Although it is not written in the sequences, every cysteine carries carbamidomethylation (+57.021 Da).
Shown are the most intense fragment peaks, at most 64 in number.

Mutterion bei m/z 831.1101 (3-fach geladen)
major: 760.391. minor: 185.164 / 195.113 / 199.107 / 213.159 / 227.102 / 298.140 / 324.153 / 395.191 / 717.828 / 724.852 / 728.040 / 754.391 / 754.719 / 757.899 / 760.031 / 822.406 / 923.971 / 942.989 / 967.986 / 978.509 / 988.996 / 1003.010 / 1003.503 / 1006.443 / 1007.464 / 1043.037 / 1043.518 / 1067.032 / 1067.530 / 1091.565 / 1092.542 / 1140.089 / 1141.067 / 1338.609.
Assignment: LVPPEAPSSVGTGSPQRPSLTSAQK (good)
Mods: none
Precursor error: +0.3 ppm
Bond coverage: 6 of 24
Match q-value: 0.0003
Identified fragments: 760.391 is y23+++; 942.989 is y19++; 728.040 is y22+++; 1091.565 is y22++; 1140.089 is y23++; 185.164 is a2; 978.509 is y20++; 213.159 is b2; 1043.037 is y21++; 757.899 is y15++

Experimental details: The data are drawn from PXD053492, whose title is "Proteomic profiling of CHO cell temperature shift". The sample analysed here came from Cricetulus griseus. Recorded for this sample: strain: CHO-K1 (monoclonal antibody producing); material: cells; medium: SFM-II; treatment: temperature shift to 31 °C. Peptides were generated by digestion with trypsin. Instrument used: Orbitrap Eclipse. Fragmentation used: HCD.